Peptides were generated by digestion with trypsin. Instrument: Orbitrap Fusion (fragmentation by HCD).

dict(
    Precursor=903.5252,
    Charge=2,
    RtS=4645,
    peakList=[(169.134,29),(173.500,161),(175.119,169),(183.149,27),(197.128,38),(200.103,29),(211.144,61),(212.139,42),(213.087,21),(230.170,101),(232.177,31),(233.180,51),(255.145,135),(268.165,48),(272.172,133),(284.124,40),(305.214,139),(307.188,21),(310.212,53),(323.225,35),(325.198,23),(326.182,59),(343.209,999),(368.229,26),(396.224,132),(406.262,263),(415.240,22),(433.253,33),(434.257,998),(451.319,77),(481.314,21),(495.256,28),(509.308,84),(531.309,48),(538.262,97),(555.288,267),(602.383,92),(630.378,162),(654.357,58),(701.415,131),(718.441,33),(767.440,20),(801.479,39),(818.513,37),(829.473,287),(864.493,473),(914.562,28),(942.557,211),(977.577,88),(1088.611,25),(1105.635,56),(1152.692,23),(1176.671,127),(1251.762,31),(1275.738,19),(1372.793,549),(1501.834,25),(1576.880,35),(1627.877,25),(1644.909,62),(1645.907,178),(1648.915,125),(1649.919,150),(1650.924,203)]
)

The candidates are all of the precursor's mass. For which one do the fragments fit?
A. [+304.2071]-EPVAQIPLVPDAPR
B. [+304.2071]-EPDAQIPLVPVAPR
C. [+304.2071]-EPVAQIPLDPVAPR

Which one? A, [+304.2071]-EPVAQIPLVPDAPR. How many b and y ions match? 20 for A, 8 for B and 18 for C.

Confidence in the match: 0.99
Marked peaks:
* 169.134 = internal PV-CO
* 175.119 = y1+
* 183.149 = internal IP-CO
* 197.128 = internal PV
* 200.103 = internal AQ
* 211.144 = internal IP
* 213.087 = internal PD
* 255.145 = y2-NH3+
* 268.165 = internal PVA
* 272.172 = y2+
* 284.124 = internal PDA
* 305.214 = tag ion
* 310.212 = internal PLV
* 325.198 = y3-H2O+
* 326.182 = y3-NH3+
* 343.209 = y3+
* 396.224 = internal PVAQ
* 406.262 = a1+
* 434.257 = b1+
* 509.308 = internal PVAQI
* 531.309 = b2+
* 538.262 = y5-NH3+
* 555.288 = y5+
* 602.383 = a3+
* 630.378 = b3+
* 654.357 = y6+
* 701.415 = b4+
* 767.440 = y7+
* 801.479 = a5+
* 829.473 = b5+
* 864.493 = y8+
* 914.562 = a6+
* 942.557 = b6+
* 977.577 = y9+
* 1088.611 = y10-NH3+
* 1105.635 = y10+
* 1152.692 = b8+
* 1176.671 = y11+
* 1251.762 = b9+
* 1275.738 = y12+
* 1372.793 = y13+